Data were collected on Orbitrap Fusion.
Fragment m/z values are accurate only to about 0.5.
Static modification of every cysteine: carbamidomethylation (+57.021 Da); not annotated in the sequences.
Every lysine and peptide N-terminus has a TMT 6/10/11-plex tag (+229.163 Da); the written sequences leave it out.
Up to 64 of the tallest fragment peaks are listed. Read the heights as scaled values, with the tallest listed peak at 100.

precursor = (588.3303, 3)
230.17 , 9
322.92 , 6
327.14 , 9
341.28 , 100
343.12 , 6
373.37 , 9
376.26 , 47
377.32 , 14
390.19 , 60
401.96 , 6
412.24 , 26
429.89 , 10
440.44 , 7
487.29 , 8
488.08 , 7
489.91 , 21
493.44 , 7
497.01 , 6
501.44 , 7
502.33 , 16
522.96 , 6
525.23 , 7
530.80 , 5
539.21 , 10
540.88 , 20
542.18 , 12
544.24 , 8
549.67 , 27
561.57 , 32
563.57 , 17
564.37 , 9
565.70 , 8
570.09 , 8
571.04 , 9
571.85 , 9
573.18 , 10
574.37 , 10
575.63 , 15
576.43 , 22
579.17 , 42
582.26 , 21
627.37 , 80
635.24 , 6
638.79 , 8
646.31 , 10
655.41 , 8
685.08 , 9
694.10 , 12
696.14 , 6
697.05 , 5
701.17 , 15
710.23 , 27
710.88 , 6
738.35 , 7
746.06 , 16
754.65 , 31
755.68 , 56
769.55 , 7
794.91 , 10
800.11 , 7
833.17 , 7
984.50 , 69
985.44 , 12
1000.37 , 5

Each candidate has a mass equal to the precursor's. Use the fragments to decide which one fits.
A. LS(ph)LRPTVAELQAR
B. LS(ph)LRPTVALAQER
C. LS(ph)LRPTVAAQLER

Best fit: A

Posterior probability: 99%
Ion assignments:
m/z 341.28: b_4-H3PO4^2
m/z 343.12: b_1
m/z 390.19: b_4^2 or b_5-H3PO4^2
m/z 412.24: b_2-H3PO4
m/z 440.44: b_6-H3PO4^2
m/z 487.29: y_4
m/z 539.21: b_7^2
m/z 571.04: y_10^2
m/z 574.37: b_8^2
m/z 627.37: y_11^2
m/z 638.79: b_9^2
m/z 646.31: b_10-H3PO4^2
m/z 746.06: b_12-H3PO4^2
m/z 794.91: b_12^2
m/z 984.50: y_9
m/z 985.44: y_9 M+1